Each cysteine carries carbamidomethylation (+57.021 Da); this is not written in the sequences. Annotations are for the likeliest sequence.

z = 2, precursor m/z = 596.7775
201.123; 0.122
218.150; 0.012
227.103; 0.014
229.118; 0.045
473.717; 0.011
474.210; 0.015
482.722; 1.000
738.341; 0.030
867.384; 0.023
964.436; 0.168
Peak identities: a2 201.123, y2 218.150, int PE 227.103, b2 229.118, y8-H2O++ 473.717, y8-NH3++ 474.210, y8++ 482.722, y6 738.341, y7 867.384, y8 964.436
Best match: DLPENYNEAK (0.90)
PTMs: none
Formula: C51H77N13O20
Calculated mass: 1191.5408 Da
Explained intensity: 100%
Bonds covered: 4 of 9
Measured neutral mass: 1191.540 Da

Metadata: Sample details: run type: standard. Fragmentation: HCD. The peptides are synthetic standards.